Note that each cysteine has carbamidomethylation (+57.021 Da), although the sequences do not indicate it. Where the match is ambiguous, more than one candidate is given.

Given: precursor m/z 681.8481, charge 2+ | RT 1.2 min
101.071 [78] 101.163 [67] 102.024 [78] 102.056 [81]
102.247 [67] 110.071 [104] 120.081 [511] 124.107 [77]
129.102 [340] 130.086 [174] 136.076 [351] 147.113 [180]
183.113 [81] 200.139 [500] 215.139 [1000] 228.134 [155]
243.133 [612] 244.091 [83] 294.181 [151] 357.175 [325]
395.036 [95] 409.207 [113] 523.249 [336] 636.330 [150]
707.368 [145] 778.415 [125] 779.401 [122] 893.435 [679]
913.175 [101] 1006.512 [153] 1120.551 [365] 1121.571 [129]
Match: IEDLNAALNDFK (confidence 99%)
PTMs: none
Error: -0.8 ppm
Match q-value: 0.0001
From protein: Cytotoxin associated protein A (cagA, C8YSB6)
Organism: Helicobacter pylori
Identified fragments: [(102.056, "immonium E"), (120.081, "immonium F"), (129.102, "y1-H2O"), (130.086, "y1-NH3"), (147.113, "y1"), (200.139, "internal LN-CO"), (215.139, "a2"), (228.134, "internal LN"), (243.133, "b2"), (294.181, "y2"), (409.207, "y3"), (523.249, "y4"), (636.330, "y5"), (707.368, "y6"), (778.415, "y7"), (1120.551, "y10")]

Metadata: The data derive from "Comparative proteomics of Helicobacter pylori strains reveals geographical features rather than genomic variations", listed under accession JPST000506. Recorded for this sample: organism: Helicobacter pylori. Digestion enzyme: trypsin.